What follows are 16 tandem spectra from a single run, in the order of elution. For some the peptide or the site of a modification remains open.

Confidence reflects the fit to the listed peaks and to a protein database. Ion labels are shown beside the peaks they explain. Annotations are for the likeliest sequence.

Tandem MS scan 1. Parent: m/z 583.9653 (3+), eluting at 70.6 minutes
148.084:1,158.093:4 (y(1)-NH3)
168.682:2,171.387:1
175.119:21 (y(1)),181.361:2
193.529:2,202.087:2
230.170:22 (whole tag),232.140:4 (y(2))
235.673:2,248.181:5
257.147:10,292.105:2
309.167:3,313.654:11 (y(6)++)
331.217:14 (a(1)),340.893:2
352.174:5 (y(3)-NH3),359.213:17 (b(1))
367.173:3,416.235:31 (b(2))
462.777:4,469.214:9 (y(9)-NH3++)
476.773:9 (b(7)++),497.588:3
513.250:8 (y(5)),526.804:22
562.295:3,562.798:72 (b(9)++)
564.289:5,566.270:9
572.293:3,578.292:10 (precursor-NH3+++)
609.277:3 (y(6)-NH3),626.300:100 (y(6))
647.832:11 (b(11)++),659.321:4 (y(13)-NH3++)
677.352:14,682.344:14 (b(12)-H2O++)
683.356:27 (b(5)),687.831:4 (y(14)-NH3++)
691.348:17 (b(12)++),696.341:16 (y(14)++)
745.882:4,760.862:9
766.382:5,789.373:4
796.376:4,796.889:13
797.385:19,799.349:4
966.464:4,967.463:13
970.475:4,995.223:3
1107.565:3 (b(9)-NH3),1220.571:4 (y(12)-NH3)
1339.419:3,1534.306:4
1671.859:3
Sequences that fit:
  (+229.16)-EGPP(+15.99)GLRGDP(+15.99)GSHGR: 75%

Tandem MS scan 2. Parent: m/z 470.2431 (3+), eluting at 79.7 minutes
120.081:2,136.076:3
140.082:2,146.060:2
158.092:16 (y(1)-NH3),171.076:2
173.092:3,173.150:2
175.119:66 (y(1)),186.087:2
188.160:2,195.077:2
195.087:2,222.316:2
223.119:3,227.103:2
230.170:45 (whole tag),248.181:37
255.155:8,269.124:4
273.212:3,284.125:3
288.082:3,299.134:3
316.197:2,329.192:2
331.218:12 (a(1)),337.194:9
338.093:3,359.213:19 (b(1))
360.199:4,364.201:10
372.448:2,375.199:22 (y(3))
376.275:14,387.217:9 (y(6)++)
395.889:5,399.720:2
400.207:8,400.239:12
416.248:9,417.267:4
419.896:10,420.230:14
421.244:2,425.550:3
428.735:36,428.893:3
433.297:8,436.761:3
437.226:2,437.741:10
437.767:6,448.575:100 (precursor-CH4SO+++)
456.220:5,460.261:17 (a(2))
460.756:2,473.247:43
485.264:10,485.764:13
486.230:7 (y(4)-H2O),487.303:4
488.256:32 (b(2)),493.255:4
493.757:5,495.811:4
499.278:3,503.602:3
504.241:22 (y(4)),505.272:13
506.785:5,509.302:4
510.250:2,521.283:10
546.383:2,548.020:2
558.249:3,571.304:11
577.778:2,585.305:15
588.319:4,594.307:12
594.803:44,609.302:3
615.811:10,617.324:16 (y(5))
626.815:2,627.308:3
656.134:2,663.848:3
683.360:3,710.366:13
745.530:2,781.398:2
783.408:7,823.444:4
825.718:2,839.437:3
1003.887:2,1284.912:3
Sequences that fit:
  (+229.16)-EEM(+15.99)RLEAER at M+1: 99%
Mods: a TMT 6/10/11-plex tag on the N-terminus and oxidation on M3; Matched intensity: 40%; Stretches of unproven order: A7-E8

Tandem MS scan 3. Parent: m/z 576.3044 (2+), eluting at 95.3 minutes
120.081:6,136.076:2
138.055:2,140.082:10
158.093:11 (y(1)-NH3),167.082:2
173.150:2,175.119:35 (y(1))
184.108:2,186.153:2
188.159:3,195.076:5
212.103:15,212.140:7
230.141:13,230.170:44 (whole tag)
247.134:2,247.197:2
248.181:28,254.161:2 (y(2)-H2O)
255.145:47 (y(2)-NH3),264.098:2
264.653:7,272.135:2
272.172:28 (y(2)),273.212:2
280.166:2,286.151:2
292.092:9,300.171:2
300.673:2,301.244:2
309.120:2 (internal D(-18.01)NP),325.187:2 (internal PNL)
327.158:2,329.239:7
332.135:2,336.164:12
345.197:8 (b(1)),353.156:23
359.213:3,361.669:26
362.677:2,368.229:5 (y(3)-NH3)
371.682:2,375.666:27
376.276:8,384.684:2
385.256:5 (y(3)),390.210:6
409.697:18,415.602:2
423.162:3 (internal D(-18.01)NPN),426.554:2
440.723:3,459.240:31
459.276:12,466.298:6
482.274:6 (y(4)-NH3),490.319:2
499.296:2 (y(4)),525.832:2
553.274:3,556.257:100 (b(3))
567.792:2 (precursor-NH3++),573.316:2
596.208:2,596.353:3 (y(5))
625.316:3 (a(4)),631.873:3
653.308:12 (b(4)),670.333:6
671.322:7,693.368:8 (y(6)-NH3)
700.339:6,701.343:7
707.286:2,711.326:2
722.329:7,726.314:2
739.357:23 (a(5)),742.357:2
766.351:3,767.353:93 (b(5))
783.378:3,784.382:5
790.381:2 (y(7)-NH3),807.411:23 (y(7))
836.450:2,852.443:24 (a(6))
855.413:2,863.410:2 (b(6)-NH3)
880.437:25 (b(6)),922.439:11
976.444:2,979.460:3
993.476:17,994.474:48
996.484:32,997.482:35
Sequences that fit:
  (+229.16)-DD(-18.01)NPNLPR: 90%
Mods: a TMT 6/10/11-plex tag on the N-terminus and dehydration on D2; Mass error: +0.8 ppm; Matched intensity: 49%; Stretches of unproven order: D2-N3

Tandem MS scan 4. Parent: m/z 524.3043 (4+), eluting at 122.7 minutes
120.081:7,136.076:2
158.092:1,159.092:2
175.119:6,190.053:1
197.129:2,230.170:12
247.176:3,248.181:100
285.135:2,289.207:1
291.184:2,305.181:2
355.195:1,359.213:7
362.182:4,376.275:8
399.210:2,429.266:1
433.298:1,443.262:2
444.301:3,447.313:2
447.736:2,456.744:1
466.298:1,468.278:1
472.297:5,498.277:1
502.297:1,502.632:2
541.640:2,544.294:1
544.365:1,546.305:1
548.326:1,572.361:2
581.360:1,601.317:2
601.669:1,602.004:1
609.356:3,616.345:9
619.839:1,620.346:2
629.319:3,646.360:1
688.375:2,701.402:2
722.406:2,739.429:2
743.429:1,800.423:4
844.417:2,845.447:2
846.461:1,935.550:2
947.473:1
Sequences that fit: no confident match

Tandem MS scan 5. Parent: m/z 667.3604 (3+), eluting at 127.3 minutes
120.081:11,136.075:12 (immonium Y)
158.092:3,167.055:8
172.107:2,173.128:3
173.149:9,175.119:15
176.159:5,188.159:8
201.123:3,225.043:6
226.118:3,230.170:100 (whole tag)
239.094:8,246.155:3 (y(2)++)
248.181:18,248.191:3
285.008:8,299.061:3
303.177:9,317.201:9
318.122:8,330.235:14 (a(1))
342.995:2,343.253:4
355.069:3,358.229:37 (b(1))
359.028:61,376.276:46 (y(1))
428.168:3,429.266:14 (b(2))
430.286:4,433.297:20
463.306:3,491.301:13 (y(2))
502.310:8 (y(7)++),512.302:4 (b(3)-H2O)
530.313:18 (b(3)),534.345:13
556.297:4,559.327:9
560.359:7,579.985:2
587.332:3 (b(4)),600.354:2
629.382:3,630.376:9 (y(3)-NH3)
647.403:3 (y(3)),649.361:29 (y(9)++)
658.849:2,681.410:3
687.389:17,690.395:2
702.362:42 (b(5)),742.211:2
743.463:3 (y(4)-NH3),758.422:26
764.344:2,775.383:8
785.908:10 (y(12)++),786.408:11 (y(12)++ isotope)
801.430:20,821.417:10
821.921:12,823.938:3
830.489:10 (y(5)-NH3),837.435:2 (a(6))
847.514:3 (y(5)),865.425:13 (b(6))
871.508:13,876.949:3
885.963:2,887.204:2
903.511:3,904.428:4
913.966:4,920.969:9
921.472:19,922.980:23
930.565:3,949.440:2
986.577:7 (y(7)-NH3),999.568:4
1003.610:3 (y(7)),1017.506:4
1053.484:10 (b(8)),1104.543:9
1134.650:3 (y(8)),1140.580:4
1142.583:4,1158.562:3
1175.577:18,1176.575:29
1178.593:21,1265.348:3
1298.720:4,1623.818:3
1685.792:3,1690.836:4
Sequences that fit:
  (+229.16)-QATGDYMGVSLRDK(+229.16) at M+1: 99%
Mods: a TMT 6/10/11-plex tag on the N-terminus and a TMT 6/10/11-plex tag on K14; Matched intensity: 42%; Stretches of unproven order: S10-L11

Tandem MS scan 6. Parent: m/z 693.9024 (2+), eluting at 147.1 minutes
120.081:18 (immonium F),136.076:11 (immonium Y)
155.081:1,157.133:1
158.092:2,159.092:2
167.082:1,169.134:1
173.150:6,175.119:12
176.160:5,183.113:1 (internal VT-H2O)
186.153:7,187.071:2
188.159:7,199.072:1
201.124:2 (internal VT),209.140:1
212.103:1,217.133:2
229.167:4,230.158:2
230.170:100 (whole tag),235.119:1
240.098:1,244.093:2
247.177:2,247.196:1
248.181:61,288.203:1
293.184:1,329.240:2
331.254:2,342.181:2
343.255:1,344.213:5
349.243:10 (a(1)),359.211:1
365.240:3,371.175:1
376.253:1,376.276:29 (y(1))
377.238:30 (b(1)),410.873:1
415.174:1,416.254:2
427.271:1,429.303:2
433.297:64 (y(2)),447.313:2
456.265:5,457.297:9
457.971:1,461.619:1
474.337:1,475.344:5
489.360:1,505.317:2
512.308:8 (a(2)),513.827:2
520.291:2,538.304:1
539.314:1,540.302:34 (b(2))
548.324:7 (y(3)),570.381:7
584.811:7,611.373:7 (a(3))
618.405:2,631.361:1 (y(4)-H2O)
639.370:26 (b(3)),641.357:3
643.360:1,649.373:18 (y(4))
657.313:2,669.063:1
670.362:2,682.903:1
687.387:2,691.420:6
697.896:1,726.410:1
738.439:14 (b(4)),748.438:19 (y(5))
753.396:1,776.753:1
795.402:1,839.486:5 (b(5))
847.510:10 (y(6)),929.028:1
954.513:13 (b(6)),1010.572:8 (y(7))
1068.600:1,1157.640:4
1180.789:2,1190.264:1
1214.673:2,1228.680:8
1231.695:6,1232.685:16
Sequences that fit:
  (+229.16)-FYVVTDGK(+229.16): 99%
Mods: a TMT 6/10/11-plex tag on the N-terminus and a TMT 6/10/11-plex tag on K8; Mass error: -4.2 ppm; Matched intensity: 61%; Stretches of unproven order: none

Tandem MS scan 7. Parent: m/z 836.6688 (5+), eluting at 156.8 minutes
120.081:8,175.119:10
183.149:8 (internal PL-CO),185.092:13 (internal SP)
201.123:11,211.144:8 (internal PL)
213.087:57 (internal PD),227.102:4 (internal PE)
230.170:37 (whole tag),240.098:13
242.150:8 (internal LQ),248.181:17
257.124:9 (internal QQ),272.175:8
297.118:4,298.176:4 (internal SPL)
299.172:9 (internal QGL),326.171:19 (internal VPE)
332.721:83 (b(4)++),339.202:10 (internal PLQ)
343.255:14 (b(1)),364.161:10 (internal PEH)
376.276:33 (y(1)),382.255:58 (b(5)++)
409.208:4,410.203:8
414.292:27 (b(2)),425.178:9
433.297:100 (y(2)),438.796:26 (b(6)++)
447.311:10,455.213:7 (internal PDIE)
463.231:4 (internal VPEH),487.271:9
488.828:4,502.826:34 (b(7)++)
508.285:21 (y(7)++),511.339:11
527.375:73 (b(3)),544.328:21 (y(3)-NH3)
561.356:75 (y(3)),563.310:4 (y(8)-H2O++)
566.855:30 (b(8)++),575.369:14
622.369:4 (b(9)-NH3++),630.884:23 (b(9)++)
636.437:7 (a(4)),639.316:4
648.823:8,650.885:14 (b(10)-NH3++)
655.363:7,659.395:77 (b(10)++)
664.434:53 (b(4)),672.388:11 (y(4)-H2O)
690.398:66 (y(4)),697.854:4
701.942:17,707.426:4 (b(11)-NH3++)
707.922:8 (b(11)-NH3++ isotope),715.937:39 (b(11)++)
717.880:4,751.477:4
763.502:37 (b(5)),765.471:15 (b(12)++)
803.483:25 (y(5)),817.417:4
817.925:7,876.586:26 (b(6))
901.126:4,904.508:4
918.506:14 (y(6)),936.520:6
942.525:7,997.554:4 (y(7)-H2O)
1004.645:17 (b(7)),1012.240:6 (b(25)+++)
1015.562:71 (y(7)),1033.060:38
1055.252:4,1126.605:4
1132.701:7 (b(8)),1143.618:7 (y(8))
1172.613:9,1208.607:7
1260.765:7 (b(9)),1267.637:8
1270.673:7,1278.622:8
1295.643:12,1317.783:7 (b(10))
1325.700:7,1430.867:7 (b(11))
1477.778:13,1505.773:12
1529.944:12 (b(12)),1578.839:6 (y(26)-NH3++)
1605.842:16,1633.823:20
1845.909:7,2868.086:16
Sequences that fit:
  (+229.16)-LALHVLQQQGLVPEHVESRPLYSPLQPDIEQGK(+229.16) at M+2: 98%
Mods: a TMT 6/10/11-plex tag on the N-terminus and a TMT 6/10/11-plex tag on K33; Matched intensity: 77%; Stretches of unproven order: P13-L25

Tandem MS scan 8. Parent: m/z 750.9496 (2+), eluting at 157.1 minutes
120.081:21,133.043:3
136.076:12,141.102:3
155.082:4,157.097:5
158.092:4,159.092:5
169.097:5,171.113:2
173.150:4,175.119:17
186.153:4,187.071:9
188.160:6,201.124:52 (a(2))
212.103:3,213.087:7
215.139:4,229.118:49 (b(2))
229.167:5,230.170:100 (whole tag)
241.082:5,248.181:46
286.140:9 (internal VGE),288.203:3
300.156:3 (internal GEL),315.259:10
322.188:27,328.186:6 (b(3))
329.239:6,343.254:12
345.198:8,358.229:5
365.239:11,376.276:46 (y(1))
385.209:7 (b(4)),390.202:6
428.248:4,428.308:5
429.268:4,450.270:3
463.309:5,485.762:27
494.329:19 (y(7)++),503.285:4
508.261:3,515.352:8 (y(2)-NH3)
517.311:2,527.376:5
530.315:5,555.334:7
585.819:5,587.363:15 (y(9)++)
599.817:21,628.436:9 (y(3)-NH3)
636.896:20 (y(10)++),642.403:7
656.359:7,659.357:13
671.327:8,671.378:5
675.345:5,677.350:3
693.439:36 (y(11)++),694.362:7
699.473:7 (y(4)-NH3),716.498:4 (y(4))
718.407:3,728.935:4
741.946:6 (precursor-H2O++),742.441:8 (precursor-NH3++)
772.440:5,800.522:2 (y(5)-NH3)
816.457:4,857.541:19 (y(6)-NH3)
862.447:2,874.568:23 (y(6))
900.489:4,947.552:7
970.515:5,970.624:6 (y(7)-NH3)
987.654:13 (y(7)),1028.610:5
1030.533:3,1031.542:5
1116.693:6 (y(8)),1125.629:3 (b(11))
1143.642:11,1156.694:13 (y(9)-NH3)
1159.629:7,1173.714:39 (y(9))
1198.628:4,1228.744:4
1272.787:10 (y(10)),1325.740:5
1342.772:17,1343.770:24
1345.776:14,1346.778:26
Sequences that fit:
  DLVGELGTALRK(+229.16): 99%
Mods: a TMT 6/10/11-plex tag on K12; Mass error: -1.9 ppm; Matched intensity: 48%; Stretches of unproven order: G7-T8, A9-R11

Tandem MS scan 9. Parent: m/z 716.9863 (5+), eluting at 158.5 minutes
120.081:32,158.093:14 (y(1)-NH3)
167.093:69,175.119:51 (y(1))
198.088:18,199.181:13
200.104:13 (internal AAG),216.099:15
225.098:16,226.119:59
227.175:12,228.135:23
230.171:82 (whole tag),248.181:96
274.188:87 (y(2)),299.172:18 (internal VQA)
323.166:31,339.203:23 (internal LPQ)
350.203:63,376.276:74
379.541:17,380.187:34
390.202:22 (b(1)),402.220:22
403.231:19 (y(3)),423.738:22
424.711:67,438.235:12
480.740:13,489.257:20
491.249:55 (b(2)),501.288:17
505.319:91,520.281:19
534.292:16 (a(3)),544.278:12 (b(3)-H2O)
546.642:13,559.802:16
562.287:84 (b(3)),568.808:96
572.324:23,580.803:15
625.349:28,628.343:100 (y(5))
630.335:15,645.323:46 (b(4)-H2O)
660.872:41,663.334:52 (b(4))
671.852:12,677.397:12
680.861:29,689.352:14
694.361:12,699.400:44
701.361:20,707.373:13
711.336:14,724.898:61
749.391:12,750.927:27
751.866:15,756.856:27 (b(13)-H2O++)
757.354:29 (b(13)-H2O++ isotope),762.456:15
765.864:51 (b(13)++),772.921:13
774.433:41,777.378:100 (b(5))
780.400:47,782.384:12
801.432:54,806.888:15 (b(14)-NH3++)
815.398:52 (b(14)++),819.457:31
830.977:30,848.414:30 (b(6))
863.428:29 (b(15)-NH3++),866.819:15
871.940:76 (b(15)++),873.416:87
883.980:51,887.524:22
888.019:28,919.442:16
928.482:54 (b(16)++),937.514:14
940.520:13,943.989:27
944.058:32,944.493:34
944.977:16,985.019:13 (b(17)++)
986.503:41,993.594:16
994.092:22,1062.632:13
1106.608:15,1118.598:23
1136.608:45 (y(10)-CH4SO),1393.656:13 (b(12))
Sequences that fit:
  (+229.16)-C(+57.02)TATNAAGTTQSHVLLLVQALPQISM(+15.99)PQEVR at M+1: 95%
Mods: a TMT 6/10/11-plex tag on the N-terminus, carbamidomethylation on C1 and oxidation on M26; Matched intensity: 37%; Stretches of unproven order: A7-S12, V18-M26, P27-Q28

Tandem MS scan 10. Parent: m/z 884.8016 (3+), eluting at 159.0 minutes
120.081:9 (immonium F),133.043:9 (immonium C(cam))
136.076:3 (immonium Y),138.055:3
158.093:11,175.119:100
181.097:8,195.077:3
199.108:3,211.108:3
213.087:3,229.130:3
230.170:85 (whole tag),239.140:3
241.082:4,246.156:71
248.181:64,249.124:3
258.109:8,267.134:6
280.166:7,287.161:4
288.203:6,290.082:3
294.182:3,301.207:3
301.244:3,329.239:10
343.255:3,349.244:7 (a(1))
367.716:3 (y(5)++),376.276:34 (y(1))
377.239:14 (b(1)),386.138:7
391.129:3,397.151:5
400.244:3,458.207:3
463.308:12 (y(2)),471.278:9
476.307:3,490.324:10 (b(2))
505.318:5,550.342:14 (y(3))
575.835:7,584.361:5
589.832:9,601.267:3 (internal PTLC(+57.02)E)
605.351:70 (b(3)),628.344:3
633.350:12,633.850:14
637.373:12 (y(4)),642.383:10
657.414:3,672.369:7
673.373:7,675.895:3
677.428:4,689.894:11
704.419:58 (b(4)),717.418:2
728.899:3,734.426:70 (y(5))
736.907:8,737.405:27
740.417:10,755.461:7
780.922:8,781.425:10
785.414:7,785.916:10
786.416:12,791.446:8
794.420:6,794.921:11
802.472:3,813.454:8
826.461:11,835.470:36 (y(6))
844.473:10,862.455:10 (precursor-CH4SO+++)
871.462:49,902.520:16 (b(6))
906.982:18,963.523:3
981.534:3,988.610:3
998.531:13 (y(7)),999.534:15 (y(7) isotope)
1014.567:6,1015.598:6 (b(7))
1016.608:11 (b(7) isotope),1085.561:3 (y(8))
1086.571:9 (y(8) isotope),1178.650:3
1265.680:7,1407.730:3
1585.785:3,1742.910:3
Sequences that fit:
  (+229.16)-FIDVPTLC(+57.02)EM(+15.99)LSYTPSSSK(+229.16) at M+3: 90%
Mods: a TMT 6/10/11-plex tag on the N-terminus, carbamidomethylation on C8, oxidation on M10 and a TMT 6/10/11-plex tag on K19; Matched intensity: 42%; Stretches of unproven order: P5-T6, C8-L11

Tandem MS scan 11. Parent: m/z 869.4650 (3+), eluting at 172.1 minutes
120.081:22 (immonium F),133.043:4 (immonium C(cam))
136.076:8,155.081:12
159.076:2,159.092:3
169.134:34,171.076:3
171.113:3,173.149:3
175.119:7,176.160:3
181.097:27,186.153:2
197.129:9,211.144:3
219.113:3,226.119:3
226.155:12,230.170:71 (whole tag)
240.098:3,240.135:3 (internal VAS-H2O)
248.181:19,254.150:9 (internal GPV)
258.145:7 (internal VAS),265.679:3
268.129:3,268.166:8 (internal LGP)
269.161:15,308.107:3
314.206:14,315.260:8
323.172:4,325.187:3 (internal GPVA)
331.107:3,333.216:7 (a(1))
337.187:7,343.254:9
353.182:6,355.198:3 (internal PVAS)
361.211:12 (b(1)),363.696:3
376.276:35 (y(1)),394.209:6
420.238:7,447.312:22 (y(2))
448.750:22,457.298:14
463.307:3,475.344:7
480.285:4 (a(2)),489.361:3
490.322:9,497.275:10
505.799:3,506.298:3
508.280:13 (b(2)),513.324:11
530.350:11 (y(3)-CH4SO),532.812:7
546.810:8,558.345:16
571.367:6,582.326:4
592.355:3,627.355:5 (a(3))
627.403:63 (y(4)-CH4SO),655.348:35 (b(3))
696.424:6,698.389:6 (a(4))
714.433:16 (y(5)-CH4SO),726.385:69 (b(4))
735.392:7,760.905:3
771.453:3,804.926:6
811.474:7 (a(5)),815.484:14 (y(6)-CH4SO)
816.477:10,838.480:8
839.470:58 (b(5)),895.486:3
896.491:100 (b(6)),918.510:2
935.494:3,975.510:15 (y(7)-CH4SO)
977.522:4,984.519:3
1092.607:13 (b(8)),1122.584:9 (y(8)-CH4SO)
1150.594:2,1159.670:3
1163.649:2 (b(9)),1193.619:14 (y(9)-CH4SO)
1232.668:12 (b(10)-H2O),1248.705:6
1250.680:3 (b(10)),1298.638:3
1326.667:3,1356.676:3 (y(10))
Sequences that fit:
  (+229.16)-MFFALGPVASVAFC(+57.02)TSPM(+15.99)AK(+229.16): 80%
  (+229.16)-MFFALGPVASVAFC(+57.02)TSP(+15.99)MAK(+229.16): 10%
Too few site-determining ions to place the modification firmly.

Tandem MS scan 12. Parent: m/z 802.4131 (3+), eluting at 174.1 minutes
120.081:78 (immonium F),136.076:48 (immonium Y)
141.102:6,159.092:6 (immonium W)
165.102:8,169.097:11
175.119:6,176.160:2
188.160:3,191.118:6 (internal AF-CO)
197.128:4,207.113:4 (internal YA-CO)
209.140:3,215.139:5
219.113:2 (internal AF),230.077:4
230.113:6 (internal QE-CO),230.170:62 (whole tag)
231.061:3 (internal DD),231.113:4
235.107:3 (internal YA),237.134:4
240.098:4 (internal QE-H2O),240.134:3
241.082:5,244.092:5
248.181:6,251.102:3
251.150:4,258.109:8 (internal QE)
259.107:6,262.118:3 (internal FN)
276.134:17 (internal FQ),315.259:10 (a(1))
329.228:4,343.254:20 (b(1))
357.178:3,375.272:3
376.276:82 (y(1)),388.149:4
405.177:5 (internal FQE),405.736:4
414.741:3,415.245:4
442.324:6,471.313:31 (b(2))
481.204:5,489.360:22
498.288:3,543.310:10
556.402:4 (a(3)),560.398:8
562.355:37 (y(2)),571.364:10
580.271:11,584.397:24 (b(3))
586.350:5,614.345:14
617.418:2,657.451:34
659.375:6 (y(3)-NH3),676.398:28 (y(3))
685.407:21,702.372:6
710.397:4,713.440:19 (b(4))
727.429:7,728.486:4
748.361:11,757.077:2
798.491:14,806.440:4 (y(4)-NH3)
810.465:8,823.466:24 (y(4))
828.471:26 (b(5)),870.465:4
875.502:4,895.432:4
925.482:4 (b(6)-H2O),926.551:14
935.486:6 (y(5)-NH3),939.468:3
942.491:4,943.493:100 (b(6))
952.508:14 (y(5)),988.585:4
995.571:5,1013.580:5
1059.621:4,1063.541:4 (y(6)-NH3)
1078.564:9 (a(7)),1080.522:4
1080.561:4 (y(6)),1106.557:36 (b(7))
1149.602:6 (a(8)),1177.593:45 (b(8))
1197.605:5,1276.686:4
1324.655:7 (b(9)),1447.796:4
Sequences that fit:
  (+229.16)-LQLEDDYAFQEFNWK(+229.16) at M+1: 99%
Mods: a TMT 6/10/11-plex tag on the N-terminus and a TMT 6/10/11-plex tag on K15; Matched intensity: 67%; Stretches of unproven order: none

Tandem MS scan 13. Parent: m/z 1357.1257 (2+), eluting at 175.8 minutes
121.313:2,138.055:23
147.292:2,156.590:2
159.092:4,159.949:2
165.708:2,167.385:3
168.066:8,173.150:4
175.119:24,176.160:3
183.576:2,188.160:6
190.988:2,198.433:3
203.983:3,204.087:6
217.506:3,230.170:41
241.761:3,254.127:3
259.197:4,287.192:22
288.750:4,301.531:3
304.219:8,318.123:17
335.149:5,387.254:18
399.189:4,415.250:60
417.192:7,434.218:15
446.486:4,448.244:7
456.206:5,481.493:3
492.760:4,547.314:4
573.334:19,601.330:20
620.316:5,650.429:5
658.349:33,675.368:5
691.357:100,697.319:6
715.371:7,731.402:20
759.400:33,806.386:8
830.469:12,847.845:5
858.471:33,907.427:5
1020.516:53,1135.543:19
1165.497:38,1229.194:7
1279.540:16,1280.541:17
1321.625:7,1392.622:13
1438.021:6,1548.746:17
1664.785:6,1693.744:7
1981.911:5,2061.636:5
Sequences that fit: not identified

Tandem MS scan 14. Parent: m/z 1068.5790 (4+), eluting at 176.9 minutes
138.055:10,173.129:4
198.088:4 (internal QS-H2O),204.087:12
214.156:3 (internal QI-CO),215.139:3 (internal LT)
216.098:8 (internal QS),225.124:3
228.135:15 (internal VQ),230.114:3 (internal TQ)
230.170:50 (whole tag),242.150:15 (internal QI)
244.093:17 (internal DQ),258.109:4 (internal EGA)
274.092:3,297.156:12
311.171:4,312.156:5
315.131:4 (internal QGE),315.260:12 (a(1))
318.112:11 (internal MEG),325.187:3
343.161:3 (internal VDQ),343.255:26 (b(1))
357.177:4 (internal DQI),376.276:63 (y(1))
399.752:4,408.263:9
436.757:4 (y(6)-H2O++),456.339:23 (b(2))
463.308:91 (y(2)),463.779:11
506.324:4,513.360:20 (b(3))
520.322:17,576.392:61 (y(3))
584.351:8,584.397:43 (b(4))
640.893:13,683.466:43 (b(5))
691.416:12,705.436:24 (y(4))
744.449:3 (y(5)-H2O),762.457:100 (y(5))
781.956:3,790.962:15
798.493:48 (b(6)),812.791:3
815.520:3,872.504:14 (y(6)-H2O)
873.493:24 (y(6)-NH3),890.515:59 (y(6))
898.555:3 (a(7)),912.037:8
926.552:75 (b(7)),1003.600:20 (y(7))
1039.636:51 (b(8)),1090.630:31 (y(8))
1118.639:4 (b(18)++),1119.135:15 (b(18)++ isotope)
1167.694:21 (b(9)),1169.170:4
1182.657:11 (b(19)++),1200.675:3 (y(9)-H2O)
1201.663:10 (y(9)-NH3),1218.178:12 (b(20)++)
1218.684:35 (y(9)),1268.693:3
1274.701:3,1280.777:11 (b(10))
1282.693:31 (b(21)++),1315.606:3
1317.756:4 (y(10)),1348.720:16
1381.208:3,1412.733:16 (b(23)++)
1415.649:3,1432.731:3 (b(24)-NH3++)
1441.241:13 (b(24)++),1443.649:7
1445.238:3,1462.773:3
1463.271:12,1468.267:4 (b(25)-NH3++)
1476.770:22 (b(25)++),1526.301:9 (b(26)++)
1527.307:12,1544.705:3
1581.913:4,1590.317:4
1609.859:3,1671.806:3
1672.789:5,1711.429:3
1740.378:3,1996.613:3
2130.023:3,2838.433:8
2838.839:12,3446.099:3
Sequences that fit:
  (+229.16)-IIGAVDQIQLTQAQLEERQAEMEGAVQSIQGELSK(+229.16) at M+2: 99%
Mods: a TMT 6/10/11-plex tag on the N-terminus and a TMT 6/10/11-plex tag on K35; Matched intensity: 80%; Stretches of unproven order: T11-R18, M22-E23

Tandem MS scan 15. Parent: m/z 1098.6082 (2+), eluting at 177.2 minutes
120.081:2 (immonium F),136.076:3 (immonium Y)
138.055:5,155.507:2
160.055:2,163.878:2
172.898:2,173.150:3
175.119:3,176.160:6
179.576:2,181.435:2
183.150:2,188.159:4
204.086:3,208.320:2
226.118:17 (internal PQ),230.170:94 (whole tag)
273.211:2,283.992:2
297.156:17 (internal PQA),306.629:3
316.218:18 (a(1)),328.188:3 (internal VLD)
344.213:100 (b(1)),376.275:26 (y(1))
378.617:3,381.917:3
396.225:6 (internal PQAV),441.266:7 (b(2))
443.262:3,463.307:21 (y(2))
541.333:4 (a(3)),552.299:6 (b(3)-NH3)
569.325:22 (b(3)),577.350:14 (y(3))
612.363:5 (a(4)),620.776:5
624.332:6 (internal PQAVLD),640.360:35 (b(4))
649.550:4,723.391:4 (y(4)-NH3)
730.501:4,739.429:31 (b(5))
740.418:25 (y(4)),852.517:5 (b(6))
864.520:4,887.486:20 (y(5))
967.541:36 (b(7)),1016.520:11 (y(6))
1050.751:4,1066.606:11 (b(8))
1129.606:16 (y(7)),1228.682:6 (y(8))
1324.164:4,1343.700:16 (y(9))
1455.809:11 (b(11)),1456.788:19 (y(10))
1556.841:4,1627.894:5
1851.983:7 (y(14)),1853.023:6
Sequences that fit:
  (+229.16)-NPQAVLDVLEFYNSK(+229.16) at M+1: 99%
Mods: a TMT 6/10/11-plex tag on the N-terminus and a TMT 6/10/11-plex tag on K15; Matched intensity: 86%; Stretches of unproven order: none

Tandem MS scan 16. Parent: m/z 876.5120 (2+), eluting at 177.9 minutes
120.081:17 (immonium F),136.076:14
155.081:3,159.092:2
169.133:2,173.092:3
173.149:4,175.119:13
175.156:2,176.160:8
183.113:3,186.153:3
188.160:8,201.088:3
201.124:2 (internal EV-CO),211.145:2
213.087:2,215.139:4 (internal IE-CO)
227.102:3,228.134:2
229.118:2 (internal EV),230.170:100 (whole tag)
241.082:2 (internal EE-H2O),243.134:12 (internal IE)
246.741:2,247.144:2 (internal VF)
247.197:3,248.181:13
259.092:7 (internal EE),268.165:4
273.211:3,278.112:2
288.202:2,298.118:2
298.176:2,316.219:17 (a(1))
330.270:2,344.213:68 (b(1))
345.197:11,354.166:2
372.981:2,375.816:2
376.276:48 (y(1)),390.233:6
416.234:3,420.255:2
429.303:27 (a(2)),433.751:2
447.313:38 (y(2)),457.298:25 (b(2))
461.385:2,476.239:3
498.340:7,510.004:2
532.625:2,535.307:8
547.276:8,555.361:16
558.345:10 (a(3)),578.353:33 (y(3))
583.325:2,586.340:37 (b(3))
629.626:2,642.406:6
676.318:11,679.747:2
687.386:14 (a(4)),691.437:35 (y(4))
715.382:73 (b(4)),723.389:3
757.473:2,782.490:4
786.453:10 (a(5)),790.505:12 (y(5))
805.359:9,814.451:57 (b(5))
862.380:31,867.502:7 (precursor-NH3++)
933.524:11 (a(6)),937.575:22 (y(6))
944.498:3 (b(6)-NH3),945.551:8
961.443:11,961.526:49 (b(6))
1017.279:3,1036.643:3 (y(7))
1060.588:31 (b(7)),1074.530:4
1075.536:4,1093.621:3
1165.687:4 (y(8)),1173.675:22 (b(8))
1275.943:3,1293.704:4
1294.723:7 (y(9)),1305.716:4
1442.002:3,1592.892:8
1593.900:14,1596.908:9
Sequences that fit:
  (+229.16)-NIEEVFVLMAK(+229.16) at M+1: 99%
Mods: a TMT 6/10/11-plex tag on the N-terminus and a TMT 6/10/11-plex tag on K11; Matched intensity: 70%; Stretches of unproven order: none

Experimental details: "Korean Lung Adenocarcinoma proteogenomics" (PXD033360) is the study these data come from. Source organism: Homo sapiens. The peptides come from proteins digested with trypsin. The instrument in this experiment was Q Exactive; ions were fragmented by HCD.